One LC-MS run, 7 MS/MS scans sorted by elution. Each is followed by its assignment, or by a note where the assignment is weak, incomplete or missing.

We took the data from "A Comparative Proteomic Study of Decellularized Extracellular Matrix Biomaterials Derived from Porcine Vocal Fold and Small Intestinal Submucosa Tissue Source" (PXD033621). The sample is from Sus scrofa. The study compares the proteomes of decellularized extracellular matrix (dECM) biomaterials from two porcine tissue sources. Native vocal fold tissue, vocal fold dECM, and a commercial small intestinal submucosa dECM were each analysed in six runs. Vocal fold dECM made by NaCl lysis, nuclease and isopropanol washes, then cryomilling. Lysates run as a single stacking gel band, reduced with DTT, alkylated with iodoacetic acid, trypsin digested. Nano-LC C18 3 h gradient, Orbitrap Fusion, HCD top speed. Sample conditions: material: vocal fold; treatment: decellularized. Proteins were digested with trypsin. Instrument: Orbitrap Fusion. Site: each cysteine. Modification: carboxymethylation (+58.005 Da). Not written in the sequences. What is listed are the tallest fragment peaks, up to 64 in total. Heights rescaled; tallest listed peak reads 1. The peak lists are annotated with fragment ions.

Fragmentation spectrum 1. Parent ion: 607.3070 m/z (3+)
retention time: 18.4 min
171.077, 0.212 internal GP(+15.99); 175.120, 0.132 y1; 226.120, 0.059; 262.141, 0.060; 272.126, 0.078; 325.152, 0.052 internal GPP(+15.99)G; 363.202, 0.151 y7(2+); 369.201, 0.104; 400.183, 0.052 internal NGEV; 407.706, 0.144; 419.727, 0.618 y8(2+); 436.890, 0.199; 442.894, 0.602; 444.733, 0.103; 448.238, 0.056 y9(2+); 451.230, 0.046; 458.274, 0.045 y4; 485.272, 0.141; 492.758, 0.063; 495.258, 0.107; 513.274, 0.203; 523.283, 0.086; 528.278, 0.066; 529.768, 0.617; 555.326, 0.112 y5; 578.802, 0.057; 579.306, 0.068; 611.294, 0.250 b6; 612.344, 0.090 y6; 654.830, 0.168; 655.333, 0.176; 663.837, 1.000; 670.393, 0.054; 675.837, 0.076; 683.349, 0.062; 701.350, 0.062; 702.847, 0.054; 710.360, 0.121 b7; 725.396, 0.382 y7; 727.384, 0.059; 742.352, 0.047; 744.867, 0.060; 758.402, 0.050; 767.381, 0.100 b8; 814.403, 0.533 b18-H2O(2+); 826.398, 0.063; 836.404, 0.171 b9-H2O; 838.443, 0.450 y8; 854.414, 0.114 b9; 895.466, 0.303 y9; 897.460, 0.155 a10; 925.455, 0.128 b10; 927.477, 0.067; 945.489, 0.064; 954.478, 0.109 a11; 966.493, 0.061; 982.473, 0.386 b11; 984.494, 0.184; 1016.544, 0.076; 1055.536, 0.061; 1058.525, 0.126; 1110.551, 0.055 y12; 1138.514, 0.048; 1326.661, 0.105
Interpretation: RGPNGEVGSAGP(+15.99)P(+15.99)GPP(+15.99)GLR
Conf.: 75%

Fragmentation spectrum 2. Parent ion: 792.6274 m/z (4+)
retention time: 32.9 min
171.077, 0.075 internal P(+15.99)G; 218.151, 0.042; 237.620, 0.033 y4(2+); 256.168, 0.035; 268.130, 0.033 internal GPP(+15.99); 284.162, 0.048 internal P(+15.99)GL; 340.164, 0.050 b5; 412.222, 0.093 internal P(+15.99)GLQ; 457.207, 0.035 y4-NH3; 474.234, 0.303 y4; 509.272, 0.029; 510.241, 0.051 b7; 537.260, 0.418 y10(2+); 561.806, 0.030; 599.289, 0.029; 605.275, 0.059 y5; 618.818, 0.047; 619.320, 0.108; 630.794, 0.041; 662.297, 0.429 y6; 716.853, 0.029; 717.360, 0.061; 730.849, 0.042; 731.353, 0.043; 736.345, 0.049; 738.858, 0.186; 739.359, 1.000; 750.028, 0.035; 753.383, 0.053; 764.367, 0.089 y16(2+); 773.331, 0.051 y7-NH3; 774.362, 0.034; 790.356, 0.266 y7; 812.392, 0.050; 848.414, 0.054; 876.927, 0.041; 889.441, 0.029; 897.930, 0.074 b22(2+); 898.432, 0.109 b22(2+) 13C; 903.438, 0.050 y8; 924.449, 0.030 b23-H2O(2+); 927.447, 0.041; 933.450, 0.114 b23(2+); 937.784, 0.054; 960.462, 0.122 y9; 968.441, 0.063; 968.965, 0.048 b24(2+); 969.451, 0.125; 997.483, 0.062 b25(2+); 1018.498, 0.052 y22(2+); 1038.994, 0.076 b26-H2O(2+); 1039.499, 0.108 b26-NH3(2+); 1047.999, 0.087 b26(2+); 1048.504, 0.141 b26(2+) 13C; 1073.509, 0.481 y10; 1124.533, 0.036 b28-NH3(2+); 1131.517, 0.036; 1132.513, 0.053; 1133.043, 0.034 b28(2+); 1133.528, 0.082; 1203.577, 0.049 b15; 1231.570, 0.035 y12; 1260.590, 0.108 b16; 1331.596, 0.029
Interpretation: GGAGPP(+15.99)GPEGGKGPAGP(+15.99)P(+15.99)GPPGAAGTP(+15.99)GLQGMP(+15.99)GER
Conf.: 30%

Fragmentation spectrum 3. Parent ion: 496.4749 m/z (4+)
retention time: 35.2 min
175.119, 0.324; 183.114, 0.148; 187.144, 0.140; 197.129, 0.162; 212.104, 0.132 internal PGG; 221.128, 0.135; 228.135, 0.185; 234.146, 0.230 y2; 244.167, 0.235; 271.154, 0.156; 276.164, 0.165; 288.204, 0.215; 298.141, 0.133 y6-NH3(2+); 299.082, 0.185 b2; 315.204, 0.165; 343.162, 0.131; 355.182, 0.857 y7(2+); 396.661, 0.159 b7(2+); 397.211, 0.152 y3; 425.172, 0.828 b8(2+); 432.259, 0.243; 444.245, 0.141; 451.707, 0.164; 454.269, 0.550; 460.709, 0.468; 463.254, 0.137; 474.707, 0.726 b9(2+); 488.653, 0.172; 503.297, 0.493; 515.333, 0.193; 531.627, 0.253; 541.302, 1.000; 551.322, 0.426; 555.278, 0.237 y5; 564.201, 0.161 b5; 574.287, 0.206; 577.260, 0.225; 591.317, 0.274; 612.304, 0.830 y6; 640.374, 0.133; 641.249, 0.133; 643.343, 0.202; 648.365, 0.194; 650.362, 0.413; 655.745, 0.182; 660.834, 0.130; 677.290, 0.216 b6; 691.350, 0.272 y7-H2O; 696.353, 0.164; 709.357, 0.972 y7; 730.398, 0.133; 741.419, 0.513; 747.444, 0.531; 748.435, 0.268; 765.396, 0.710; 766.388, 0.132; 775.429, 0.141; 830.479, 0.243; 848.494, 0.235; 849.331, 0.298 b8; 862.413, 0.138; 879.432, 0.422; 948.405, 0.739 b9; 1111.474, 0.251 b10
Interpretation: CHAGHLN(+0.98)GVYYPGGTYSK
Conf.: 98%

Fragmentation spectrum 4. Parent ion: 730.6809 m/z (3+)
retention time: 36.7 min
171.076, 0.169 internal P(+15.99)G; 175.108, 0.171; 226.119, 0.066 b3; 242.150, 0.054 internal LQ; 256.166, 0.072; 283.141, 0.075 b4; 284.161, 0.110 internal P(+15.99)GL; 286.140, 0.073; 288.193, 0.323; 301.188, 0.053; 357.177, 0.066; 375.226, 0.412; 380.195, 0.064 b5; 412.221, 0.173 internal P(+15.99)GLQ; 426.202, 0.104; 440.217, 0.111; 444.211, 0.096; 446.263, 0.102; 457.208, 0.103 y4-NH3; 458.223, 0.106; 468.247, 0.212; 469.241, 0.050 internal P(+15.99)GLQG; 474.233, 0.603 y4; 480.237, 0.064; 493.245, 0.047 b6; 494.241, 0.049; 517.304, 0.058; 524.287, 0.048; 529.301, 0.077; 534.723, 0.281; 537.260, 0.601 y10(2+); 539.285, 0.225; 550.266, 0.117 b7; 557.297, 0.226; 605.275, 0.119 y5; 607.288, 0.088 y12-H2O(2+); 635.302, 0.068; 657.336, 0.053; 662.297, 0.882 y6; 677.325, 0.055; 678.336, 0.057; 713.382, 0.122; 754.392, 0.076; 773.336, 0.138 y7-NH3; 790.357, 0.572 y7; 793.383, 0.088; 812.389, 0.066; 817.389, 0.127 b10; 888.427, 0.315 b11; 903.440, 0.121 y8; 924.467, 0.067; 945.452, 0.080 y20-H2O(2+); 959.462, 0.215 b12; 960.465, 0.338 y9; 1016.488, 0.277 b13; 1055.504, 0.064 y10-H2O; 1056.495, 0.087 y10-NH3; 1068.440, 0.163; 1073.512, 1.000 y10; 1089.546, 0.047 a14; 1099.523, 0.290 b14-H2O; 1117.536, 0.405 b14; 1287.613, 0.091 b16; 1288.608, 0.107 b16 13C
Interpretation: GPAGPP(+15.99)GPP(+15.99)GAAGTP(+15.99)GLQGMP(+15.99)GER
Conf.: 70%

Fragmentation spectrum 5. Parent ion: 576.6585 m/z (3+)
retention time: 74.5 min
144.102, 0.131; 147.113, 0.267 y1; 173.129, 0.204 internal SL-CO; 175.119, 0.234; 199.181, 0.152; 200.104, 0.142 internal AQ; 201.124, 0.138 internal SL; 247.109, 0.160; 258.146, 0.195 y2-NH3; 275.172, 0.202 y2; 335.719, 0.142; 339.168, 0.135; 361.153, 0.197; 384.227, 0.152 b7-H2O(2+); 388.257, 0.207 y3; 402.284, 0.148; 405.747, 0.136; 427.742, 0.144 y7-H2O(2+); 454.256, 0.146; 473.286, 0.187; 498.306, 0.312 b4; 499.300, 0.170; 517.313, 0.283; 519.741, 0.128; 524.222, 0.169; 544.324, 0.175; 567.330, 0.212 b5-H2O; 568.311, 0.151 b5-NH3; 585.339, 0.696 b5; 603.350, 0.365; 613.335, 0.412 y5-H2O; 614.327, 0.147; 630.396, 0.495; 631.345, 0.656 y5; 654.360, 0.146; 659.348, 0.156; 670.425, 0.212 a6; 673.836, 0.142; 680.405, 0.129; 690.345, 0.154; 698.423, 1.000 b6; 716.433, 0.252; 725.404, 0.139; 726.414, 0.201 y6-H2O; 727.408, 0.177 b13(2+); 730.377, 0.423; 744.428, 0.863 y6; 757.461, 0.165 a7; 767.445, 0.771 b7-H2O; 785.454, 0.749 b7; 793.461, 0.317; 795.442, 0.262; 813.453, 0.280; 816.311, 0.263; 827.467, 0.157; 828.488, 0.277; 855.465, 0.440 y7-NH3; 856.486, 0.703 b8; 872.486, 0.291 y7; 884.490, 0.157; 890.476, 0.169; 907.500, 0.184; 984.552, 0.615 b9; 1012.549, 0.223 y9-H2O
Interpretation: IRIDSLSAQLS(+27.99)QLQK
Conf.: 85%

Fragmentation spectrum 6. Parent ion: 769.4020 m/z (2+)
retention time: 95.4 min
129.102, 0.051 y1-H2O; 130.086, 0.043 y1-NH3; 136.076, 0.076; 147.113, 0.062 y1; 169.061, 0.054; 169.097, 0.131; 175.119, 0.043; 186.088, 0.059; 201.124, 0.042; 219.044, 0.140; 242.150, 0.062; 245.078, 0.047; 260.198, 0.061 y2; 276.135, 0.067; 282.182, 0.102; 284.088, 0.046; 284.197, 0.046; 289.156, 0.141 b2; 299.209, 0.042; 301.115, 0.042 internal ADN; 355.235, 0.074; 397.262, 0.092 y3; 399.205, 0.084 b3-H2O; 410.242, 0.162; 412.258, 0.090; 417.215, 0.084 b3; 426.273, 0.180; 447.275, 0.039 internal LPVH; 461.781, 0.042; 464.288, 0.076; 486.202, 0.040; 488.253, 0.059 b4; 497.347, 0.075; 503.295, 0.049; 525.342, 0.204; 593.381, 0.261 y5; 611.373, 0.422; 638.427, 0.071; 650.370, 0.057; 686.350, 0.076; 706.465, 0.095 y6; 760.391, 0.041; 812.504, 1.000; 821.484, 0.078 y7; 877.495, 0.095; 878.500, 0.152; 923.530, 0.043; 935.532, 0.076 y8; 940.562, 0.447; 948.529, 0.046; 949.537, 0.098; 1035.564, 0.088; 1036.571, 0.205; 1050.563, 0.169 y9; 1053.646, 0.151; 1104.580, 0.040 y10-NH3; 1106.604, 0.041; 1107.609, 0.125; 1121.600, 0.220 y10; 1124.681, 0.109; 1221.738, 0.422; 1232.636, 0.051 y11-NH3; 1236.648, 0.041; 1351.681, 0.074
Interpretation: (+27.99)-IFQADNDLPVHLK
Conf.: 80%

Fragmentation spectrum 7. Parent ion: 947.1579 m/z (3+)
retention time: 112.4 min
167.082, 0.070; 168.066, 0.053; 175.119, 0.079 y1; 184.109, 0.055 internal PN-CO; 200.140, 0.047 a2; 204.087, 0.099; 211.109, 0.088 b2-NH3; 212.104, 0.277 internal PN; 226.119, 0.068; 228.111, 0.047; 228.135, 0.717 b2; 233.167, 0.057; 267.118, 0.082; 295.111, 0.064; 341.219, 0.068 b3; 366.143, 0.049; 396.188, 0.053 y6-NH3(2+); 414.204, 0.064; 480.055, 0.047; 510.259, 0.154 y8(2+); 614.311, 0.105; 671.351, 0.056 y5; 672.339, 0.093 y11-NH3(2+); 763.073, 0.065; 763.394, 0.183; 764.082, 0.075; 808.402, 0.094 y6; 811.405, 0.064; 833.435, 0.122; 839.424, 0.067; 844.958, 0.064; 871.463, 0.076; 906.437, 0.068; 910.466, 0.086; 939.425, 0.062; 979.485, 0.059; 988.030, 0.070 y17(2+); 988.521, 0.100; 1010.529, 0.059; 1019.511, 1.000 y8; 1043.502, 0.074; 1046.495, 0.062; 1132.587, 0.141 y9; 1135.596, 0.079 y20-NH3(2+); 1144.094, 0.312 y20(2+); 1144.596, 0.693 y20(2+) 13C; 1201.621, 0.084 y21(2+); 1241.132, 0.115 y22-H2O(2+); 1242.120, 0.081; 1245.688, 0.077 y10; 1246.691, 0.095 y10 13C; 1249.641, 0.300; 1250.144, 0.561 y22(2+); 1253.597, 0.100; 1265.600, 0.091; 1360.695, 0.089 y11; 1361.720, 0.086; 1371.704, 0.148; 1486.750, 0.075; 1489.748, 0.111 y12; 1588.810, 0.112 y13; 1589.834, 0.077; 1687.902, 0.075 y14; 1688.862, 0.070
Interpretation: LNIPN(+0.98)PSQTSVVVEDLLPNHSYVFR
Conf.: 75%
Could also be: LNIPNPSQ(+0.98)TSVVVEDLLPNHSYVFR (10%); LNIPNPSQTSVVVEDLLPNHSYVFR as its M+1 isotope (10%)